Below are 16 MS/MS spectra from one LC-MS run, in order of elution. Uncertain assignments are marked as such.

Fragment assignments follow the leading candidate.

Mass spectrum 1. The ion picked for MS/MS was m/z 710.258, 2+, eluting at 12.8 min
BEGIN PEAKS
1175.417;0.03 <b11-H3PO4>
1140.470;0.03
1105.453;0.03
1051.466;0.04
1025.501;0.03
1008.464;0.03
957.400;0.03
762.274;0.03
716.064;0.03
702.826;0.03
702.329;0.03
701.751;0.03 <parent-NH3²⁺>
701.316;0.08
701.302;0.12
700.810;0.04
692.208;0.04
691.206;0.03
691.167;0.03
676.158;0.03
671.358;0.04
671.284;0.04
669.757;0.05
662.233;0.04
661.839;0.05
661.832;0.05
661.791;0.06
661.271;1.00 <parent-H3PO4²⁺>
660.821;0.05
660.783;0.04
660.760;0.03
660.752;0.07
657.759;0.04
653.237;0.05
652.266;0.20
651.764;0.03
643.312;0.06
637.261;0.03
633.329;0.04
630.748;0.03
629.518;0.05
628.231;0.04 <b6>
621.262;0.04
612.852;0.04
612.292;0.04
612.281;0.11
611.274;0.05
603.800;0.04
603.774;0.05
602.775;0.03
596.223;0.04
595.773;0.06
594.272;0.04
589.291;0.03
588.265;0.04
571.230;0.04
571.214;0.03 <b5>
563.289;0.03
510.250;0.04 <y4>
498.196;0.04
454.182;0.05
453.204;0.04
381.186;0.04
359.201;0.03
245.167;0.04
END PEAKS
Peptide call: KS(ph)STSGS(ph)DFDTK (30%); else KSS(ph)TSGS(ph)DFDTK (20%); else KS(ph)STSGSDFDT(ph)K (10%); else KSSTS(ph)GS(ph)DFDTK (5%)
These differ only in where the modification sits.

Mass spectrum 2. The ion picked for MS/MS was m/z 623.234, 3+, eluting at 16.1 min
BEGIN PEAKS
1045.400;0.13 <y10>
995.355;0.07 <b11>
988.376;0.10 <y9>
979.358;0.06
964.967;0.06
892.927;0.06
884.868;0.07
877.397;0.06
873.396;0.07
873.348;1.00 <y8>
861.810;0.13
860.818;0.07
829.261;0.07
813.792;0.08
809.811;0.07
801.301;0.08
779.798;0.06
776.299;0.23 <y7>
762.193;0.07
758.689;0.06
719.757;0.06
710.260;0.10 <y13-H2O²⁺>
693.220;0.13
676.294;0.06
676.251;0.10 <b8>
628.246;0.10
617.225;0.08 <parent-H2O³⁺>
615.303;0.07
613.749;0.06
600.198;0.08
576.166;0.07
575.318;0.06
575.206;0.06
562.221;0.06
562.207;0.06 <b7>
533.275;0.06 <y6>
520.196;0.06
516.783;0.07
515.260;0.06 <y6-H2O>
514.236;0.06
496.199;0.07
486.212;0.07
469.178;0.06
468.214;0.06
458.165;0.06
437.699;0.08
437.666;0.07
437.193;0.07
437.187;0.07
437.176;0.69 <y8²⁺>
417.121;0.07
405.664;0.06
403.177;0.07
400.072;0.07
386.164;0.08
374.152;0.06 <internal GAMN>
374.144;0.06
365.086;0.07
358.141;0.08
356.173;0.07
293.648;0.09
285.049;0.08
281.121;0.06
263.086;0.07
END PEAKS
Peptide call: MGGGGAMNM(ox)GDPY(ph)GSGGQK (80%); else MGGGGAM(ox)NMGDPY(ph)GSGGQK (5%)
These differ only in where the modification sits.

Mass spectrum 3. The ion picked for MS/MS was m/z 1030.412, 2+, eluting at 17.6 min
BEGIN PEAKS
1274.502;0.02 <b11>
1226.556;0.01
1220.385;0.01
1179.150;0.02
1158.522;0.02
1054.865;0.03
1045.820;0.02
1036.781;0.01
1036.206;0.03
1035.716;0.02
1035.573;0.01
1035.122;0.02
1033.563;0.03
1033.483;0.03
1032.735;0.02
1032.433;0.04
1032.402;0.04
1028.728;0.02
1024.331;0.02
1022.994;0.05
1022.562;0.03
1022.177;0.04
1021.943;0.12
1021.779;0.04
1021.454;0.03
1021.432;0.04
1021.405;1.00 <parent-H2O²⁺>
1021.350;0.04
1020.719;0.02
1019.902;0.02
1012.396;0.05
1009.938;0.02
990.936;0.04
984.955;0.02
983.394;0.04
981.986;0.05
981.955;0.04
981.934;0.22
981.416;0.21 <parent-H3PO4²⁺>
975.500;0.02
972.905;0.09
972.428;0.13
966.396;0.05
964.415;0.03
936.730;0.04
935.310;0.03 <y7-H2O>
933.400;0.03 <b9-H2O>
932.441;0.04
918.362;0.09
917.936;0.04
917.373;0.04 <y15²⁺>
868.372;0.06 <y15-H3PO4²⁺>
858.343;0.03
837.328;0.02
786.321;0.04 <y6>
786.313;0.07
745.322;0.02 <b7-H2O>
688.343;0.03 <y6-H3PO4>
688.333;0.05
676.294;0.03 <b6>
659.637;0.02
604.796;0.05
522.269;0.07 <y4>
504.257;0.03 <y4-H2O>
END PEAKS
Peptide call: EPSAYQSSTRS(ph)PS(ph)PYSR (60%); else EPSAYQS(ph)STRSPS(ph)PYSR (10%); else EPSAYQSS(ph)TRSPS(ph)PYSR (5%)
These differ only in where the modification sits.

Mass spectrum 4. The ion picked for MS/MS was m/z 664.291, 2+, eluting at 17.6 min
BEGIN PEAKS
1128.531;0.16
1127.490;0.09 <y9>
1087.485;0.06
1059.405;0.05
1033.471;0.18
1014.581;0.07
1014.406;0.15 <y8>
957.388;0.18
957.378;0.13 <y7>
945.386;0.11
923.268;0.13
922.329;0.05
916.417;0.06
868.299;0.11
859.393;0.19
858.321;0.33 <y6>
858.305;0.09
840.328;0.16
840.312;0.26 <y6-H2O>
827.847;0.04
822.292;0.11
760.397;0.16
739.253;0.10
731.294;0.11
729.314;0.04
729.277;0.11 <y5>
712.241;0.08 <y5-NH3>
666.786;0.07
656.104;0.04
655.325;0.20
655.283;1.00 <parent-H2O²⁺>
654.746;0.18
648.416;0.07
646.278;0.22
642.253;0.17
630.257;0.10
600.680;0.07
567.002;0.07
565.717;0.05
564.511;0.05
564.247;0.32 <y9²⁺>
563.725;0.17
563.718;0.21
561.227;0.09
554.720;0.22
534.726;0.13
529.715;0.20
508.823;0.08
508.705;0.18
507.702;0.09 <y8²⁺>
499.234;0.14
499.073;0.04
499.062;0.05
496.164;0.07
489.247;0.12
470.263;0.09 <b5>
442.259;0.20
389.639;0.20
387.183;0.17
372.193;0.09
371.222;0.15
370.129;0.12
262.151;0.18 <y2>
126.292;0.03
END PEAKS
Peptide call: EALGVESHY(ph)SR (99%)

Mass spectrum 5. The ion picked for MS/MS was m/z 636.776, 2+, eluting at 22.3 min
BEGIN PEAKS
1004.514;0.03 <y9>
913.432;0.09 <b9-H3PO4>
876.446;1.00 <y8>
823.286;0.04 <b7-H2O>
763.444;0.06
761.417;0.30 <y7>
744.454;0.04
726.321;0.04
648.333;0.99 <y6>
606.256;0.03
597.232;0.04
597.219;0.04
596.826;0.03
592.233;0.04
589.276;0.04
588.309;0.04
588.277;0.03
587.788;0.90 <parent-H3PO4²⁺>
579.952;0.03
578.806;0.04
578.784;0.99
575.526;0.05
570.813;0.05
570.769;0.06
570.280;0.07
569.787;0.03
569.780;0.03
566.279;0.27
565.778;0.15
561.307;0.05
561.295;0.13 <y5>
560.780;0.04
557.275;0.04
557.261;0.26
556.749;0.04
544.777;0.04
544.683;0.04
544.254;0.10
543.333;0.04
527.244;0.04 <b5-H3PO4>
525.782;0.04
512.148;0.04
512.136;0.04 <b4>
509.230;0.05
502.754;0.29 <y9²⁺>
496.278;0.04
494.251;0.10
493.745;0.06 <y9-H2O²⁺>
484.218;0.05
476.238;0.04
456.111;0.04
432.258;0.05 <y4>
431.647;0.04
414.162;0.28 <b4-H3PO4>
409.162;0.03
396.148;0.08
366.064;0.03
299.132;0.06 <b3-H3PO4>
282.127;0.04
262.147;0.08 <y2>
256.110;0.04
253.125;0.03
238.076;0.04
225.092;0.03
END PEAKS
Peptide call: S(ph)TQDLSEGISR (85%); else ST(ph)QDLSEGISR (10%)
These differ only in where the modification sits.

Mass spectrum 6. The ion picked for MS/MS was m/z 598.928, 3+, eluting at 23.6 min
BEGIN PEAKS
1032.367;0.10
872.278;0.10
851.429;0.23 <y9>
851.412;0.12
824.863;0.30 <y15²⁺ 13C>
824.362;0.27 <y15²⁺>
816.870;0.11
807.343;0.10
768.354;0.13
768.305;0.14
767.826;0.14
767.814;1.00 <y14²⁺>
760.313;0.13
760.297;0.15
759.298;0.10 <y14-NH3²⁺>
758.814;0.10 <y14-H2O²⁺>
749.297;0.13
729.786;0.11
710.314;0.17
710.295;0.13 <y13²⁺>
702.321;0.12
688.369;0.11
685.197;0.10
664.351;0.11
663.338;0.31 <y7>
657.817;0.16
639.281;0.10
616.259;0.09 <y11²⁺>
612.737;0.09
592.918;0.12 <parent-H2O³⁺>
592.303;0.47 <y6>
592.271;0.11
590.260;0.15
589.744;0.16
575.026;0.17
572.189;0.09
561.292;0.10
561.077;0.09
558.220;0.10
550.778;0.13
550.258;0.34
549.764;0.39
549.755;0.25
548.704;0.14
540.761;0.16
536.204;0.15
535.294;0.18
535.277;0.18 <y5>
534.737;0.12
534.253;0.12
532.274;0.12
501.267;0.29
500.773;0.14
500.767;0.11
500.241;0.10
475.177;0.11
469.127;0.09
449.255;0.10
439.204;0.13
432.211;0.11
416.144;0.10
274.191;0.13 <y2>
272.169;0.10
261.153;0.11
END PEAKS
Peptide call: FLDTSHY(ph)STAGSSSVR (98%)

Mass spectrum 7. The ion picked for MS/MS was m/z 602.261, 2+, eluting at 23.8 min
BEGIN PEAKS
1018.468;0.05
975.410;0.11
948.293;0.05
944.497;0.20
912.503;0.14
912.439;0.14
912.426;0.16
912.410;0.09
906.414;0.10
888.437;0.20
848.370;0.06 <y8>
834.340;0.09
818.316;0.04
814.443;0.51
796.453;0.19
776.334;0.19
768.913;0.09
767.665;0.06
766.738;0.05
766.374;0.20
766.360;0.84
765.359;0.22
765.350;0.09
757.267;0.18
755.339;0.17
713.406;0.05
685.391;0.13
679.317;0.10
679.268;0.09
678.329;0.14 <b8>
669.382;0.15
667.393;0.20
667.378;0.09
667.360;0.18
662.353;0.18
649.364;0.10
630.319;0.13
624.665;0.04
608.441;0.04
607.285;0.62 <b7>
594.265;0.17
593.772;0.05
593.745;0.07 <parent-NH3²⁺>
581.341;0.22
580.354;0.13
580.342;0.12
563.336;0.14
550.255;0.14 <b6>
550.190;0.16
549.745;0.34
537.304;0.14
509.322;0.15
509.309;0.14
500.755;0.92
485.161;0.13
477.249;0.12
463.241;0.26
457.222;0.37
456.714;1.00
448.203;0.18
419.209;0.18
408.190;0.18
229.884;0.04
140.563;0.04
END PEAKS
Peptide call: NGSPPPGAPS(ph)SR (55%); else NGSPPPGAPSS(ph)R (25%); else NGS(ph)PPPGAPSSR (10%)
These differ only in where the modification sits.

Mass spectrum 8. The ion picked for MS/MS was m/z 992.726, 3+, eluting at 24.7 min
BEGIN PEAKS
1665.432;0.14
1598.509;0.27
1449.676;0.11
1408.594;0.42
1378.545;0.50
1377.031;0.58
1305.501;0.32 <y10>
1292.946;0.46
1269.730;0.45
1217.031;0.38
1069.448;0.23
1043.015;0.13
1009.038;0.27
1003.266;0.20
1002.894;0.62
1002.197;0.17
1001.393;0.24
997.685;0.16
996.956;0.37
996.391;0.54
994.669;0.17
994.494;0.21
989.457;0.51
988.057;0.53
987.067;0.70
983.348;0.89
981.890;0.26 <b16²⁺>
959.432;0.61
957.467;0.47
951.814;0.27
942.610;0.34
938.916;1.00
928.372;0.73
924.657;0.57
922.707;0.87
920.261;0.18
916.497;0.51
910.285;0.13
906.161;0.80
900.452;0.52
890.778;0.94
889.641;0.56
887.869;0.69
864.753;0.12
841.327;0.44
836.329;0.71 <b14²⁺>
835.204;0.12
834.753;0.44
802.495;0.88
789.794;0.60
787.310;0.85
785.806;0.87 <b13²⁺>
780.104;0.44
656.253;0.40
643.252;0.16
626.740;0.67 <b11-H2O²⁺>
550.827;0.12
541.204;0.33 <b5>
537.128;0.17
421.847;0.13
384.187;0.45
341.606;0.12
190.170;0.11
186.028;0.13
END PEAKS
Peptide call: SHSDNDRPNC(cam)SWNTQYSSAY(ph)YTSR (30%); else SHSDNDRPNC(cam)SWNTQYSSAYY(ph)TSR (25%)
These differ only in where the modification sits.

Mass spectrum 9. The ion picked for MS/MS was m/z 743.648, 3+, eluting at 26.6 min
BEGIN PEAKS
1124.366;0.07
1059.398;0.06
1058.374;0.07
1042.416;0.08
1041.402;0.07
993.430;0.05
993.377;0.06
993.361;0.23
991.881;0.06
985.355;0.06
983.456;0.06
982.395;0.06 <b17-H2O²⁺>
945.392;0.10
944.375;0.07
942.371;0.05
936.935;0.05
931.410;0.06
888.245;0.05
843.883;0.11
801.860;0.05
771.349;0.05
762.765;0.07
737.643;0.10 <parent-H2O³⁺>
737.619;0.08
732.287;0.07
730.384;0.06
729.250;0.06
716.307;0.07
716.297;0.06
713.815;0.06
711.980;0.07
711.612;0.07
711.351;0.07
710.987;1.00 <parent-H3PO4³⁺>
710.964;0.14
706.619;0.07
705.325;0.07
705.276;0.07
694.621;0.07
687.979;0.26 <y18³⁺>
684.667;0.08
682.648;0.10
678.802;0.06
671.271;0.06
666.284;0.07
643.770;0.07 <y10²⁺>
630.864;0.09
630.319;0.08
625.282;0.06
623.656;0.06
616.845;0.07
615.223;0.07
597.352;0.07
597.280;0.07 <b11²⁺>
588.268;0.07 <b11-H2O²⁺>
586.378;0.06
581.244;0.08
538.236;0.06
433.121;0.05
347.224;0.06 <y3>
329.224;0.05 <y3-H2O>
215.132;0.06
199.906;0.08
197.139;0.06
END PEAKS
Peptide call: S(ph)PPRPSPGSLHY(ph)SDEDVTK (25%); else S(ph)PPRPSPGSLHYS(ph)DEDVTK (10%); else S(ph)PPRPSPGSLHYSDEDVT(ph)K (5%)
These differ only in where the modification sits.

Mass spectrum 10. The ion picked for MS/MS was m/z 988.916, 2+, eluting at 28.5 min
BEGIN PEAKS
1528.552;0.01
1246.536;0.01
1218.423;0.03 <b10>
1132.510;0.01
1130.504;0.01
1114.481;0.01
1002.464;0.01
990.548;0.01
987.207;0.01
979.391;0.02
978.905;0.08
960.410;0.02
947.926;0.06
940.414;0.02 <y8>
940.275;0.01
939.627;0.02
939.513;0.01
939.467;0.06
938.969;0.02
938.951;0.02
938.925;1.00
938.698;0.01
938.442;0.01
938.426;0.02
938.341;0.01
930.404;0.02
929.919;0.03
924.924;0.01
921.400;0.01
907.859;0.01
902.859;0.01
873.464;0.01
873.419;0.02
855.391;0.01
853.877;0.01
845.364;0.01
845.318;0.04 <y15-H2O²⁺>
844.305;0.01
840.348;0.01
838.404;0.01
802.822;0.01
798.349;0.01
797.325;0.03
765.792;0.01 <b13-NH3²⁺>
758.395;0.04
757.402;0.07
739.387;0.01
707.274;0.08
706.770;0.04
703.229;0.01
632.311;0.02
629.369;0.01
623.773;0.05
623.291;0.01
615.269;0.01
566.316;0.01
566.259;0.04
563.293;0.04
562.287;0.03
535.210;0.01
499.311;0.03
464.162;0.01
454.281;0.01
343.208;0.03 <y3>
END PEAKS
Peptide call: IRGMSNC(cam)SMT(ph)PMTSAPR (20%); else IRGMSNC(cam)S(ph)MTPMTSAPR (15%); else IRGMS(ph)NC(cam)SMTPMTSAPR (10%); else IRGMSNC(cam)SMTPMTS(ph)APR (5%)
These differ only in where the modification sits.

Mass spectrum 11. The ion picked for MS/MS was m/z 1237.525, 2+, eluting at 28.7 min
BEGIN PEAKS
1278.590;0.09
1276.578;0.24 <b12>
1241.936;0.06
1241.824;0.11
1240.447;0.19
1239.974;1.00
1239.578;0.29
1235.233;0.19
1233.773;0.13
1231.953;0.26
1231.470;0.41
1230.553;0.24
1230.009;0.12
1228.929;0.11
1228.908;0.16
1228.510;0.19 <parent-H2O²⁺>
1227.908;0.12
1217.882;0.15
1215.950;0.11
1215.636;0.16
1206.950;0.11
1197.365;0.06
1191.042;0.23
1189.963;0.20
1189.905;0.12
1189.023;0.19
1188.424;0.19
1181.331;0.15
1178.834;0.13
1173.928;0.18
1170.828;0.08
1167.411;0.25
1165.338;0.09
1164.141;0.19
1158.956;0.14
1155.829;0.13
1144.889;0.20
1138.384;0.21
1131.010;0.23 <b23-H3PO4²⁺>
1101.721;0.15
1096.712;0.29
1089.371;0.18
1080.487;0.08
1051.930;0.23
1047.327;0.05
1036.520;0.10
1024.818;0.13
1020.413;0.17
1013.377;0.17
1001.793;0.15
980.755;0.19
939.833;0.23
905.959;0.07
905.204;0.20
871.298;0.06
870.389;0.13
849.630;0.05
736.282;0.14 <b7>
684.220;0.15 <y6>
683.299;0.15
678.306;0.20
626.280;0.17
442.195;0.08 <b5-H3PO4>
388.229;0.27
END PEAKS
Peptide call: VGDST(ph)PVSEKPVSAAVDANASES(ph)P (20%); else VGDS(ph)TPVSEKPVSAAVDANASES(ph)P (10%); else VGDSTPVS(ph)EKPVSAAVDANASES(ph)P (10%); else VGDST(ph)PVSEKPVSAAVDANAS(ph)ESP (5%)
These differ only in where the modification sits.

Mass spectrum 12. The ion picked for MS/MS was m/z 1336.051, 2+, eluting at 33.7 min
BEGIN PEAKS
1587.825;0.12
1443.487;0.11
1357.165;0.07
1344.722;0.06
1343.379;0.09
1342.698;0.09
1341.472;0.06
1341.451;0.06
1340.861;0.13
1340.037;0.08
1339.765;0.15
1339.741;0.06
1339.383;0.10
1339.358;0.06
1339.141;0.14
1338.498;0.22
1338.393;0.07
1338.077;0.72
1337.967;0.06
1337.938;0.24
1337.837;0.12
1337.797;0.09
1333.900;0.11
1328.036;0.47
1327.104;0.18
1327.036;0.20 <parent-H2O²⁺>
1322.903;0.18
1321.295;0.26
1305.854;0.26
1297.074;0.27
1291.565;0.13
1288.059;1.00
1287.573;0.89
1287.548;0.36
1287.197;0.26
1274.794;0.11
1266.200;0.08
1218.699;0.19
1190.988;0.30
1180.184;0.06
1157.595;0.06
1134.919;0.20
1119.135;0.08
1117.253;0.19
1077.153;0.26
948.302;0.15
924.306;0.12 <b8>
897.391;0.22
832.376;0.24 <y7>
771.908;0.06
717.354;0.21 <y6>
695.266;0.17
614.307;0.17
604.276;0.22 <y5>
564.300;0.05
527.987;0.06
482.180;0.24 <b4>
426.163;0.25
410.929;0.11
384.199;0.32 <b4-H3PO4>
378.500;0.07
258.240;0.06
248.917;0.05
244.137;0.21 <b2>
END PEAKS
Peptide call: RSAS(ph)PDDDLGSSNWEAADLGNEER (75%); else RS(ph)ASPDDDLGSSNWEAADLGNEER (10%)
These differ only in where the modification sits.

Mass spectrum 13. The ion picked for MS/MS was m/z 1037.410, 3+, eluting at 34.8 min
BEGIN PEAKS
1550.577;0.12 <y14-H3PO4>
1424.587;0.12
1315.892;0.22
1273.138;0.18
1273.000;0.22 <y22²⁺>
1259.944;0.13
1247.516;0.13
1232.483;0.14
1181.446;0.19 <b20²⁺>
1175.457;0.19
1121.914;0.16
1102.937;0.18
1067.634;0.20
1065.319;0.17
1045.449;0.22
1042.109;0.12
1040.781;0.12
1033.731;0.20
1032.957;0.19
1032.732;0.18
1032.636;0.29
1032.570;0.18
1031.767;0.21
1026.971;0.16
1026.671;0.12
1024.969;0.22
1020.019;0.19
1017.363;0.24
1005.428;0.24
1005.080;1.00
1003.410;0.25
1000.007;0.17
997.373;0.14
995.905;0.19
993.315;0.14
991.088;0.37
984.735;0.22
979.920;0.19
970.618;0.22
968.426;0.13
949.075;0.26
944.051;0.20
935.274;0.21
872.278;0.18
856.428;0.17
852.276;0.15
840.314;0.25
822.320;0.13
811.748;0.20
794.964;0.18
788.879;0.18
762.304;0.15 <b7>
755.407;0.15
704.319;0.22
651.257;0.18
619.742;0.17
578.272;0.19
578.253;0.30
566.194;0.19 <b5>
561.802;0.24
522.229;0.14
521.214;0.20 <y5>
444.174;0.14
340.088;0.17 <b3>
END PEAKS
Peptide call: SAT(ph)PEPVTDNRDVEDMELS(ph)DVEDDGSK (25%); else S(ph)ATPEPVTDNRDVEDMELS(ph)DVEDDGSK (20%); else S(ph)ATPEPVT(ph)DNRDVEDMELSDVEDDGSK (5%)
These differ only in where the modification sits.

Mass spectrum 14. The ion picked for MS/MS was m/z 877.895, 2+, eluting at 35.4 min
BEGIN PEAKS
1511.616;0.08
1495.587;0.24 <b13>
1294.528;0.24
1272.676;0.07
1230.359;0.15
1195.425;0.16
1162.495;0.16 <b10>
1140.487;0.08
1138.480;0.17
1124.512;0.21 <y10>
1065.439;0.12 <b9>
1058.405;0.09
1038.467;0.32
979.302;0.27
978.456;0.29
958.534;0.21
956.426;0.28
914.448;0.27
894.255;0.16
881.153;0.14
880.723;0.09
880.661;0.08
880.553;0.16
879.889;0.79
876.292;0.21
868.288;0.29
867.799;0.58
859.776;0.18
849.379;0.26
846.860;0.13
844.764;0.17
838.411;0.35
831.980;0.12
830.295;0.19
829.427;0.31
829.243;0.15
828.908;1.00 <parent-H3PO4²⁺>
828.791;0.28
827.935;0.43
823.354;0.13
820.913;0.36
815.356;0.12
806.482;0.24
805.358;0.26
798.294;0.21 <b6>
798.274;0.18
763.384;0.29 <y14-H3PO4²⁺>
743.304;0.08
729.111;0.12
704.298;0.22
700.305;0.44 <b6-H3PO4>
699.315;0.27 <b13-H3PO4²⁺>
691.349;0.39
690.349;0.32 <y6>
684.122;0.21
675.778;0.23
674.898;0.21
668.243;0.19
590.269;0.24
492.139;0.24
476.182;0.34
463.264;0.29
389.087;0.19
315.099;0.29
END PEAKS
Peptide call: MEVDRS(ph)PGLPMSDLK (90%)

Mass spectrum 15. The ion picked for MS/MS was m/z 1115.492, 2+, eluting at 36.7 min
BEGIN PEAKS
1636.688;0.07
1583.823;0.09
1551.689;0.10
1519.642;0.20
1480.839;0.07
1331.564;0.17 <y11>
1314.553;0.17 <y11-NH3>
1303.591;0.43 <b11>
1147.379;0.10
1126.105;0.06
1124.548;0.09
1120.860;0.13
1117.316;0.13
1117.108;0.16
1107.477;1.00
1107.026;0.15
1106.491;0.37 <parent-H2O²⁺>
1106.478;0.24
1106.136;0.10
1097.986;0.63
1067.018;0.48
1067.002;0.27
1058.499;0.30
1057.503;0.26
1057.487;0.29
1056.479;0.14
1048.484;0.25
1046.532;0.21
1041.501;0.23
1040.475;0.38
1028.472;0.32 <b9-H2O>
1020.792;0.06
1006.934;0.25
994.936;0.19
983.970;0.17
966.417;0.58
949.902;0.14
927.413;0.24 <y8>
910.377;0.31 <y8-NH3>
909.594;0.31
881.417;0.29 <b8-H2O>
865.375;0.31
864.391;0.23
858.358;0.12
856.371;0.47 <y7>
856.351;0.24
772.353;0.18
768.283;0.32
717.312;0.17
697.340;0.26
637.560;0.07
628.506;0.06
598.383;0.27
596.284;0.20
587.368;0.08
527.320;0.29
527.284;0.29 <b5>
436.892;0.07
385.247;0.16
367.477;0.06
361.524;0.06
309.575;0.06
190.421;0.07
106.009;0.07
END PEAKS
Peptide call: EIGINEDQFQEAC(cam)TS(ph)PLAK (55%)

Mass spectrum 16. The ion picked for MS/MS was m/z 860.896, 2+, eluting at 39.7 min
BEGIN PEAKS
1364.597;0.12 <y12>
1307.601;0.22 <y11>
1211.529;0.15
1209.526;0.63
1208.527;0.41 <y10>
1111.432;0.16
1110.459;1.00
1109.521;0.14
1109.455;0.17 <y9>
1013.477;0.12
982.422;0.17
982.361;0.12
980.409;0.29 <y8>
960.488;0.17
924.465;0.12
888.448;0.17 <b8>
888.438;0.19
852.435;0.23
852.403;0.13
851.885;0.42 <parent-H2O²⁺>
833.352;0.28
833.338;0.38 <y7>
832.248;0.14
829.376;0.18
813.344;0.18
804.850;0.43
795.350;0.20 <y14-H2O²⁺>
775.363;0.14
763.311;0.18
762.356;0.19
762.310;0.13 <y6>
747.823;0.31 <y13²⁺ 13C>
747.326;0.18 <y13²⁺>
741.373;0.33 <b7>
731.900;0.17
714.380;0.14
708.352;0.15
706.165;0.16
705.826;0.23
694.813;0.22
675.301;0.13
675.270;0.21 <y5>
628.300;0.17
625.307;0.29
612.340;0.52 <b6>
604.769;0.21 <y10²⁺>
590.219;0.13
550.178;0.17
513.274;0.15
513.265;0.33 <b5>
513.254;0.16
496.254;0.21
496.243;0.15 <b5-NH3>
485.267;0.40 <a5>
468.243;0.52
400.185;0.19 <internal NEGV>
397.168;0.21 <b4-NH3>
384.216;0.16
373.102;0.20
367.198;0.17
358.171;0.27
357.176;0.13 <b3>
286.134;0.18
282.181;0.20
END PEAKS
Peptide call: LNEGVVEFASY(ph)GDLK (99%)

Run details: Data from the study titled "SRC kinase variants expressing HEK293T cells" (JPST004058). The origin of the sample is Homo sapiens. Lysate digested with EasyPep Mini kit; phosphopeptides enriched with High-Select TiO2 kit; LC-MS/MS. Experimental condition: strain: HEK293T; material: cell lysate; extract: TiO2 phosphopeptide enrichment. Protein digestion was performed with trypsin.